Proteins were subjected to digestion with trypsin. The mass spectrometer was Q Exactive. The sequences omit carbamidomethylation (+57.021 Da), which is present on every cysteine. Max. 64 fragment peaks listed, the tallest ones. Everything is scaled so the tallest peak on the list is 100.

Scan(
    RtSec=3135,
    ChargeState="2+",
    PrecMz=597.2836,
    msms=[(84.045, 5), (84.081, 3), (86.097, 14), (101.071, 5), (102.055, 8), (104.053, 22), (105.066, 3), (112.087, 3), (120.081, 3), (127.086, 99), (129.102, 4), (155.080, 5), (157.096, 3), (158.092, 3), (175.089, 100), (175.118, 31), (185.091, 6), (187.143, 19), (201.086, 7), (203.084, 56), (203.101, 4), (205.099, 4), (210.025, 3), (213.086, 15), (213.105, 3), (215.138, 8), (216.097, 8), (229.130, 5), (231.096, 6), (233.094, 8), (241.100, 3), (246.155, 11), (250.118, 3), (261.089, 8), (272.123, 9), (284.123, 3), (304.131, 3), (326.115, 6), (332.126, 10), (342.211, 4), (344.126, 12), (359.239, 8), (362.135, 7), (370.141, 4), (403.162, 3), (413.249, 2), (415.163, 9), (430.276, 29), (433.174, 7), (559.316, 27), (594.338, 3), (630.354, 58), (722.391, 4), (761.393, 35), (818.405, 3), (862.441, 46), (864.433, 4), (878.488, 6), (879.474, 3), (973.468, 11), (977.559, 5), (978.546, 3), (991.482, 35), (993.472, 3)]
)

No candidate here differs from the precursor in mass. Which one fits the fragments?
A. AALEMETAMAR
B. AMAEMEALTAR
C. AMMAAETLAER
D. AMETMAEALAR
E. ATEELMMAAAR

D fits best.

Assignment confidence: near certain
Peak annotations: 84.045 is E-H2O immonium; 86.097 is L/I immonium; 102.055 is E immonium; 104.053 is M immonium; 112.087 is R-NH3 immonium; 158.092 is y1-NH3; 175.089 is a2; 175.118 is y1; 201.086 is AE internal; 203.084 is b2; 203.101 is ET-CO internal; 205.099 is TM-CO internal; 213.086 is ET-H2O internal; 229.130 is y2-NH3; 231.096 is ET internal; 233.094 is TM internal; 246.155 is y2; 261.089 is ME internal; 272.123 is AEA internal; 304.131 is a3; 332.126 is b3; 342.211 is y3-NH3; 344.126 is MET-H2O internal; 359.239 is y3; 362.135 is MET internal; 403.162 is MAEA internal; 413.249 is y4-NH3; 415.163 is b4-H2O; 430.276 is y4; 433.174 is b4; 559.316 is y5; 630.354 is y6; 761.393 is y7; 862.441 is y8; 973.468 is y9-H2O; 991.482 is y9